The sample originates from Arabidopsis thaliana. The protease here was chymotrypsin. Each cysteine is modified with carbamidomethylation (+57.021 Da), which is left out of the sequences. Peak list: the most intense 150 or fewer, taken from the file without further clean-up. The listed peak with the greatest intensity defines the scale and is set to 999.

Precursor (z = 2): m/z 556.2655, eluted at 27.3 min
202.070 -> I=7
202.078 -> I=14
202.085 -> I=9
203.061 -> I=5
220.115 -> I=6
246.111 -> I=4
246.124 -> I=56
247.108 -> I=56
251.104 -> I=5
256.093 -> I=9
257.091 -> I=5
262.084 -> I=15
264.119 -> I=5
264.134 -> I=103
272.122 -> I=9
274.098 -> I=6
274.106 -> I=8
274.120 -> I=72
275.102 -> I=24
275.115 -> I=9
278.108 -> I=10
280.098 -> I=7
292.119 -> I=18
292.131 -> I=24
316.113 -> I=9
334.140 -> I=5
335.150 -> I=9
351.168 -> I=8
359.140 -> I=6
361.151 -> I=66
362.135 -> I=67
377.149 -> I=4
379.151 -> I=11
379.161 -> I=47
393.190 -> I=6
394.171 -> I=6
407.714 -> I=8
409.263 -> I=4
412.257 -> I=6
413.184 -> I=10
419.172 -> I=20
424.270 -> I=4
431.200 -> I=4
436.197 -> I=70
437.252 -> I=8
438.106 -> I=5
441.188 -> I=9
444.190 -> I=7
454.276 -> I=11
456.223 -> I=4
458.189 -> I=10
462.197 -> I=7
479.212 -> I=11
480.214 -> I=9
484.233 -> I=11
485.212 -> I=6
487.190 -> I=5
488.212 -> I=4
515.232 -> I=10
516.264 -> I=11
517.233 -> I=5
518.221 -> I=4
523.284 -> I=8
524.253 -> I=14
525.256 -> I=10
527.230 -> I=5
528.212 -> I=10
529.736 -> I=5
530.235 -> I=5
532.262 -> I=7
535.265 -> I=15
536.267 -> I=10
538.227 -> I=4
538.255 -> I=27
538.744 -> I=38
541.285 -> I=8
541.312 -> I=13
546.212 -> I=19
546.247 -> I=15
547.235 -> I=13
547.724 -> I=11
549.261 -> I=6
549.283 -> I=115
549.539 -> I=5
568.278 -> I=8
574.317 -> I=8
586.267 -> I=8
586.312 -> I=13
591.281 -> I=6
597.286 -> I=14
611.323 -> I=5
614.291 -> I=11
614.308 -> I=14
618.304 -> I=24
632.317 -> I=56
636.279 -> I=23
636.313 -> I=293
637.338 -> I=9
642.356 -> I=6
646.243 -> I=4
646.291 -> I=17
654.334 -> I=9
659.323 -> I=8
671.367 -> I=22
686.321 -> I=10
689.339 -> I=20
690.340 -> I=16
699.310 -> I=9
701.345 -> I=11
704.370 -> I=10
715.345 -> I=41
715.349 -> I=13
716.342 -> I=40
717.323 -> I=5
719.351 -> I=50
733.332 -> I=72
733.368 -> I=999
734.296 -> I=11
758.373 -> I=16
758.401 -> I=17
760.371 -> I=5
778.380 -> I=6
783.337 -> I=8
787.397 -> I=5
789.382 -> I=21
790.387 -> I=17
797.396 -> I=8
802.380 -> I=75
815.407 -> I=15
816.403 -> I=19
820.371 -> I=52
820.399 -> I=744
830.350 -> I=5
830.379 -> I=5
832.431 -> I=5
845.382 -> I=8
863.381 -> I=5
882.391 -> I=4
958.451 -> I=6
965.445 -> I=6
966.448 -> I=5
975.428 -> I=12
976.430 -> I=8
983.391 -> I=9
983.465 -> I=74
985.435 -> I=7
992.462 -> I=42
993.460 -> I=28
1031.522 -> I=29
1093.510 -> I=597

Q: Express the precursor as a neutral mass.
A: The calculation (m/z − 1.00728) × 2 returns 1110.516 Da.

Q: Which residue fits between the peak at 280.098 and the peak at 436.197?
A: Gap 156.099: arginine (R), residue mass 156.101.

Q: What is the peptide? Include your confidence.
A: {"QYSPSLRCT": "99%"}

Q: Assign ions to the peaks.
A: 733.368 is y6, 820.399 is y7, 636.313 is y5, 549.283 is y4, 264.134 is a2, 983.465 is y8, 274.120 is b2-H2O, 436.197 is y3, 362.135 is b3-NH3, 361.151 is b3-H2O, 379.161 is b3, 992.462 is b8, 993.460 is b8 isotope, 292.131 is b2, 618.304 is y5-H2O, 275.102 is b2-NH3, 419.172 is y3-NH3, 262.084 is y2-H2O, 815.407 is b7-NH3, 614.308 is int. PSLRC, 715.349 is y6-H2O, 975.428 is b8-NH3, 454.276 is int. PSLR, 272.122 is int. SPS, 407.714 is b7-H2O^2, 351.168 is a3, 976.430 is b8-NH3 isotope, 280.098 is y2, 965.445 is y8-H2O, 966.448 is y8-H2O isotope, 251.104 is int. YS, 832.431 is b7

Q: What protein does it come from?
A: Shaggy-related protein kinase zeta (ASK6, Q39010), residues 338 to 346; it is shared, with other genes numbering 7.

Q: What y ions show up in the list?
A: y2, y3, y4, y5, y6, y7 and y8.

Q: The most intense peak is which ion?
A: The identity of the m/z 733.368 peak is y6: the last 6 residues (PSLRCT), charge 1+.